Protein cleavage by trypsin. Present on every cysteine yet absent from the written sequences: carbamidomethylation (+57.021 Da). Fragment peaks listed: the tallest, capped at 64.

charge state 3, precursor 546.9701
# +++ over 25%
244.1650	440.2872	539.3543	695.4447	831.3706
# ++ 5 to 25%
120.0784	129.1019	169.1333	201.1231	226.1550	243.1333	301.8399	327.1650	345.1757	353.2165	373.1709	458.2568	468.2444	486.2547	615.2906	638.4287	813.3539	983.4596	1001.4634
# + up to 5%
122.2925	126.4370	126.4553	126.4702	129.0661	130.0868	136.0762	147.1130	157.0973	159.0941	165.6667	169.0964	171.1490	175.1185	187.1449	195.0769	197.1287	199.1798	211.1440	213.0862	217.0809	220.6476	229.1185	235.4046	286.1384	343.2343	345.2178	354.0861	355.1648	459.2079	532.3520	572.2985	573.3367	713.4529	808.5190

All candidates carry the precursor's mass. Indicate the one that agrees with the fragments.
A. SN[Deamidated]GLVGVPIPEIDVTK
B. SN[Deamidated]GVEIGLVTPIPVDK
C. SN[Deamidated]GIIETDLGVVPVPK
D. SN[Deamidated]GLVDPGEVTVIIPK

SN[Deamidated]GIIETDLGVVPVPK, listed as C.

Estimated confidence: 0.95
Identified fragments: 147.1130 is y1, 244.1650 is y2, 343.2343 is y3, 440.2872 is y4, 220.6476 is y4++, 539.3543 is y5, 638.4287 is y6, 695.4447 is y7, 808.5190 is y8, 373.1709 is b4, 486.2547 is b5, 615.2906 is b6, 831.3706 is b8, 1001.4634 is b10, 129.1019 is y1-H2O, 130.0868 is y1-NH3, 226.1550 is y2-H2O, 355.1648 is b4-H2O, 468.2444 is b5-H2O, 813.3539 is b8-H2O, 983.4596 is b10-H2O, 345.1757 is a4, 458.2568 is a5, 157.0973 is int. GV, 169.1333 is int. VP-CO, 197.1287 is int. VP, 201.1231 is int. DL-CO, 217.0809 is int. TD, 229.1185 is int. DL, 243.1333 is int. IE, 286.1384 is int. N[Deamidated]GI, 353.2165 is int. GVVP, 459.2079 is int. IETD